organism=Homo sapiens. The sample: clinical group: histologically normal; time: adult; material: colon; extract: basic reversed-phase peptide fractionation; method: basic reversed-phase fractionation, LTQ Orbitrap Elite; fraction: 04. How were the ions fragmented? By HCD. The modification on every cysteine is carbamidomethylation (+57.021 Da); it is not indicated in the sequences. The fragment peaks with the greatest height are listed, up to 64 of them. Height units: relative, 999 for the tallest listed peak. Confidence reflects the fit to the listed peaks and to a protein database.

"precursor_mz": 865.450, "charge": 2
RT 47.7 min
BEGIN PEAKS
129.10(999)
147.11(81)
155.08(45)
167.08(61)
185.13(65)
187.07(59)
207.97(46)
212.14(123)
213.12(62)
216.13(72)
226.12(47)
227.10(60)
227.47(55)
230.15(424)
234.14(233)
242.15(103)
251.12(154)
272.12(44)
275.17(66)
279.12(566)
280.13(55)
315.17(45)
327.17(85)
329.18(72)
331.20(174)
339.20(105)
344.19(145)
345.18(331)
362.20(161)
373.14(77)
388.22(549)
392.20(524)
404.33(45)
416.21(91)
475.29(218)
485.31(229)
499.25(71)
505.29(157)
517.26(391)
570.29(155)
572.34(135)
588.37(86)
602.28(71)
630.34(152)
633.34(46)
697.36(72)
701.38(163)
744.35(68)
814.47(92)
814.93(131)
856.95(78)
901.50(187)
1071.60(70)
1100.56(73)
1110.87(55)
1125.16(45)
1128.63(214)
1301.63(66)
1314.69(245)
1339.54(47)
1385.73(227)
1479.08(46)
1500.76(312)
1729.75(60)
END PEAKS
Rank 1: TKDAGEGGLSLAIEGPSK
Estimated confidence: 99%
Molecular formula: C73H124N20O28
Ions assigned: 147.11 = y1, 234.14 = y2, 331.20 = y3, 388.22 = y4, 517.26 = y5, 630.34 = y6, 701.38 = y7, 814.47 = y8, 901.50 = y9, 1071.60 = y11, 1128.63 = y12, 1314.69 = y14, 1385.73 = y15, 1500.76 = y16, 814.93 = y17²⁺, 230.15 = b2, 345.18 = b3, 416.21 = b4, 602.28 = b6, 1100.56 = b12, 129.10 = y1-H2O, 216.13 = y2-H2O, 499.25 = y5-H2O, 212.14 = b2-H2O, 213.12 = b2-NH3, 327.17 = b3-H2O, 155.08 = int(GP), 185.13 = int(LA), 187.07 = int(DA), 315.17 = int(KDA), 373.14 = int(DAGE)